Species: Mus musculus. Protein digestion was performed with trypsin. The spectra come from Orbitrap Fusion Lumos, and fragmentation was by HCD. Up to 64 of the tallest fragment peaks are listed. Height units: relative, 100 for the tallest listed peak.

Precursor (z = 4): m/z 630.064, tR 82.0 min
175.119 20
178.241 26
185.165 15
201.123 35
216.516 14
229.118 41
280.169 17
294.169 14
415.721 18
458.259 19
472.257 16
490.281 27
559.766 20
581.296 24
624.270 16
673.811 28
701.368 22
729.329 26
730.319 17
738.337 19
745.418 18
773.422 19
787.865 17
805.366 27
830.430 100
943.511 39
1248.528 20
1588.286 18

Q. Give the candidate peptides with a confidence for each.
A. GRLYPWGIVEVENQAHC(+57.02)DFVK
Reliability: near certain, 99%

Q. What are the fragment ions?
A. 805.37 (y6), 559.77 (y9++), 624.27 (y10++), 673.81 (y11++), 738.34 (y12++), 787.87 (y13++), 490.28 (b4), 294.17 (b5++), 773.42 (b6), 830.43 (b7), 415.72 (b7++), 943.51 (b8), 472.26 (b8++), 729.33 (y12-H2O++), 745.42 (a6), 201.12 (internal VE-CO), 229.12 (internal VE)

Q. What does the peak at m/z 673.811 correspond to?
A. m/z 673.811 is due to y11++, that is, the last 11 residues (VENQAHCDFVK), charge 2+.

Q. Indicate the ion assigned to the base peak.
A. The peak at m/z 830.430 belongs to b7, i.e. the first 7 residues (GRLYPWG), charge 1+.

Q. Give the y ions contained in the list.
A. y6, y9, y10, y11, y12 and y13.

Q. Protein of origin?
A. Septin-5 (Septin5, Q9Z2Q6), residues 262 to 282 (other genes whose proteins hold it: 1).